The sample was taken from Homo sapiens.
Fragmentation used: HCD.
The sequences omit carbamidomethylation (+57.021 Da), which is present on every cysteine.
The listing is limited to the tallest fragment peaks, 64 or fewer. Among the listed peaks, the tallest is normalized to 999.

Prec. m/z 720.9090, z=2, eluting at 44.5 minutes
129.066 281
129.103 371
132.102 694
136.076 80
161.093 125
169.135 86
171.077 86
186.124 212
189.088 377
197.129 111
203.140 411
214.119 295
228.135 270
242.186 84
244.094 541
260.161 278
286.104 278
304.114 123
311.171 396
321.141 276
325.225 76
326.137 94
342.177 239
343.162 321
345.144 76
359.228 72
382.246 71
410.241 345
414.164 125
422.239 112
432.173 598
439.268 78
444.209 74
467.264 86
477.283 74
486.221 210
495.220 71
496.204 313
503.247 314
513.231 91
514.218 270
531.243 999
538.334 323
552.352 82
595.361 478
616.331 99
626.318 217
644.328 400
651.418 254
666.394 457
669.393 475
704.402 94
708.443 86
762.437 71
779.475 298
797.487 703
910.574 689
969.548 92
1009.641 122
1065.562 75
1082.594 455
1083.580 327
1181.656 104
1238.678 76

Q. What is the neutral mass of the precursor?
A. The m/z less the proton mass (1.00728), all multiplied by 2, is 1439.803 Da.

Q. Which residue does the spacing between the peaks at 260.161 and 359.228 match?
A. They sit 99.067 apart, and that matches valine (V) (residue mass 99.068).

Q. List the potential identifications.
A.
1) STDQVIKPVNVGAL (99%)

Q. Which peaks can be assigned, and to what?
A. b_5+ = 531.243; y_8+ = 797.487; y_1+ = 132.102; y_9+ = 910.574; b_4+ = 432.173; internal DQ = 244.094; y_7+ = 669.393; b_10+ = 1082.594; y_2+ = 203.140; b_6+ = 644.328; internal PVN = 311.171; b_2+ = 189.088; internal PVNV = 410.241; internal DQV = 343.162; a_5+ = 503.247; internal VN = 214.119; internal GA = 129.066; y_3+ = 260.161; b_3-H2O+ = 286.104; internal QV = 228.135; b_5-NH3+ = 514.218; internal NVGA = 342.177; b_6-H2O+ = 626.318; internal VN-CO = 186.124; a_2+ = 161.093; b_4-H2O+ = 414.164; b_3+ = 304.114; y_10+ = 1009.641; internal PV = 197.129; b_11+ = 1181.656; a_6+ = 616.331; b_5-H2O+ = 513.231; internal PVNVG = 467.264; internal PV-CO = 169.135; b_2-H2O+ = 171.077; internal IK = 242.186; internal KPVN = 439.268; internal KPV = 325.225; b_12+ = 1238.678; internal TDQ = 345.144; b_10-NH3+ = 1065.562; internal TDQV = 444.209; y_4+ = 359.228

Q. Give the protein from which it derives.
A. Protein-tyrosine sulfotransferase 1 (TPST1, O60507), residues 286 to 299.